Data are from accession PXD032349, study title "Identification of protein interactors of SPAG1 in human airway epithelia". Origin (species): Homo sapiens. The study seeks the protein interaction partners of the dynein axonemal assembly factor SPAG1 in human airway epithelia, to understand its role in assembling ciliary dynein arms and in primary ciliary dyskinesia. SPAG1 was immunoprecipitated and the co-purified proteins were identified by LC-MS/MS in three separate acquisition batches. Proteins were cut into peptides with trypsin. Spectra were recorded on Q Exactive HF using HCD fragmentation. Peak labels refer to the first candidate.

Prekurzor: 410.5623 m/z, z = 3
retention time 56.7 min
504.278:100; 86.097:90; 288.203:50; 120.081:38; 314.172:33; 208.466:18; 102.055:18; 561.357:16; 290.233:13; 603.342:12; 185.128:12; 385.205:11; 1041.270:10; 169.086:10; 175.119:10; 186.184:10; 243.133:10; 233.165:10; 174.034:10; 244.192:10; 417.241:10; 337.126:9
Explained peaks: y1+ +R (175.12), y2+ +L (288.20), y3+ +E (417.24), y4+ +S (504.28), y5+ +V (603.34), b2+ +LA (185.13), internal-LE (243.13), internal-ALE (314.17), internal-ALEA (385.21), immonium L/I (86.10), immonium E (102.06)
Top candidate: LALEAEVSELR - 99%
Elemental formula: C53H92N14O19 | Precursor error: -1.0 ppm | Matched intensity: 70% | Cleavages seen: 6 of 10 | From protein: Myosin-14 (MYH14, Q7Z406) | Residues: 1244-1254 | Protein's organism: Homo sapiens | Precursor neutral mass: 1228.665 Da | Order not fixed by the main ion series: L1-A2, L3-E6